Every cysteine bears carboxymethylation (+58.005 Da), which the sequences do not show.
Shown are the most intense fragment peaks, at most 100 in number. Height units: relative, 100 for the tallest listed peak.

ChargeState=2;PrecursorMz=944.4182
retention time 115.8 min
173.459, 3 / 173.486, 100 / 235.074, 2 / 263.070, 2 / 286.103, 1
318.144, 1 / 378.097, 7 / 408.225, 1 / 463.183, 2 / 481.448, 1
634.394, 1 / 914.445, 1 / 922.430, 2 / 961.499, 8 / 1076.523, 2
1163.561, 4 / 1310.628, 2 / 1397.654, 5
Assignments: 408.23 -> y3, 634.39 -> y5, 961.50 -> y8, 1076.52 -> y9, 1163.56 -> y10, 1310.63 -> y11, 1397.65 -> y12, 263.07 -> b2, 378.10 -> b3, 235.07 -> a2
First choice: TCDISFSDPDDLLNFK
How sure: 99%
Chemical formula: C82H122N18O31S
Theoretical neutral mass: 1886.8244 Da
Mass error: -1.4 ppm
Matched intensity: 24%
Bond coverage: 9 of 15
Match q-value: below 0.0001
Stretches of unproven order: T1-C2, P9-D11, N14-K16

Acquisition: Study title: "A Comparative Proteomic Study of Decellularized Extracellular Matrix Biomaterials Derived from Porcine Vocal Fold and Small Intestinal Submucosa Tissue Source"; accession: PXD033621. Taxonomy: Sus scrofa. Sample conditions: material: vocal fold; treatment: native (not decellularized). enzyme=trypsin. The instrument was Orbitrap Fusion.